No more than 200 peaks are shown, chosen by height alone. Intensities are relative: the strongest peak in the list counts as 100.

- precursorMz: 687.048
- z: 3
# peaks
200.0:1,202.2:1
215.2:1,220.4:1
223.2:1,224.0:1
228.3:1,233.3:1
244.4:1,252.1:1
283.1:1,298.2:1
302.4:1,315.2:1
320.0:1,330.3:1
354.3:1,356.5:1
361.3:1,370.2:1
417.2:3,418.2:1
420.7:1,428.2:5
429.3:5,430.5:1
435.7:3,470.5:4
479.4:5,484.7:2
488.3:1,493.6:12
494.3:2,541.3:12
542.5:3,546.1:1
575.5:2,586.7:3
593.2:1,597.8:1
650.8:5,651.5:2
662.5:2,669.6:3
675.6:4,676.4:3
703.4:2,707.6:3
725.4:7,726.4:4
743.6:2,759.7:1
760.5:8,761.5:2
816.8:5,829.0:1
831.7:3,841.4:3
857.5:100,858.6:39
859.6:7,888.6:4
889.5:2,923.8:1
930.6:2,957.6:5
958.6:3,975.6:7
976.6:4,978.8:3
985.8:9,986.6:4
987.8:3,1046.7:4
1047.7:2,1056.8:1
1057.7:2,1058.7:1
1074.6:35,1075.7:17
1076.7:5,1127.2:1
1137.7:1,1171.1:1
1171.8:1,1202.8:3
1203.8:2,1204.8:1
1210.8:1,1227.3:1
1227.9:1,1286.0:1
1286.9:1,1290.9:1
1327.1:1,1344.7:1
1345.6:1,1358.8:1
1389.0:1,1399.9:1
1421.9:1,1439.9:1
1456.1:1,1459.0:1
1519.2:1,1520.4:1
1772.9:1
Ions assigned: y5 (575.5), y7 +GQ (760.5), y8 +P (857.5), y8++ (429.3), y9 +K (985.8), y9++ (493.6), y11++ +SV (586.7), y15++ (816.8), b3 +(+57.02)-RVD (428.2), b4 +I (541.3), b6 +PS (725.4), b7 +Y (888.6), b8 +S (975.6), b9 +V (1074.6), b10 +K (1202.8), b8-H2O (957.6), b9-NH3 (1057.7), b4 isotope (542.5), b6 isotope (726.4), y7 isotope (761.5), y8 isotope (858.6), b7 isotope (889.5), b8-H2O isotope (958.6), b8 isotope (976.6), y9 isotope (986.6), b9-NH3 isotope (1058.7), b9 isotope (1075.7), b10 isotope (1203.8)
Sequence: (+57.02)-RVDIPSYSVKPGQTISVR 0.80; else something else 0.20
Measured neutral mass: 2058.122 Da

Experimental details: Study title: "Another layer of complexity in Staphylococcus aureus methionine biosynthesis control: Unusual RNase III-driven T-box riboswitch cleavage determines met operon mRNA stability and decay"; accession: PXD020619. Material from Staphylococcus aureus subsp. aureus str. Newman was analysed. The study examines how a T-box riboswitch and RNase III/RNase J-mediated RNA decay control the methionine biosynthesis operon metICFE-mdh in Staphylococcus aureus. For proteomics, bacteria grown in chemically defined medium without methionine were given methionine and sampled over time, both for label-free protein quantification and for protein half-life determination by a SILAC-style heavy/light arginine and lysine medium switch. Recorded for this sample: strain: Newman; material: cells; medium: chemically defined medium without methionine; treatment: methionine addition after methionine deprivation; dose: 10 mM methionine. The protease here was trypsin. MS2 resolution: low (0.5 m/z tolerance).